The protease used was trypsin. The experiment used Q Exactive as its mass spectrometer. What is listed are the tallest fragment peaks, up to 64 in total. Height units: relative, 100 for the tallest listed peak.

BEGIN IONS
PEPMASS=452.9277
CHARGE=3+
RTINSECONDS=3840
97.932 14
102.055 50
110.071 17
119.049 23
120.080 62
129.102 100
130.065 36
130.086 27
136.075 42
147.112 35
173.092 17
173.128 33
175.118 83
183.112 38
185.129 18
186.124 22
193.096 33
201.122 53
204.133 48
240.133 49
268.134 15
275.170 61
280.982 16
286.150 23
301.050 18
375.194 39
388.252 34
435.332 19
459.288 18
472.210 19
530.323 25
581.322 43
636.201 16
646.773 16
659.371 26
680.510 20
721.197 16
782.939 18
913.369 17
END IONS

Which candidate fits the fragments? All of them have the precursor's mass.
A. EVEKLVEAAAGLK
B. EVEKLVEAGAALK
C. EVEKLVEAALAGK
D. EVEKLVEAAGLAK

Result: C, EVEKLVEAALAGK. b and y ions that find a matching peak: 5 for A, 4 for B, 7 for C and 5 for D.

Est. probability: 0.99
Peak identities:
147.112  y1
204.133  y2
275.170  y3
388.252  y4
459.288  y5
530.323  y6
659.371  y7
129.102  y1-H2O
130.086  y1-NH3
186.124  y2-H2O
581.322  b5-H2O
102.055  a1
201.122  a2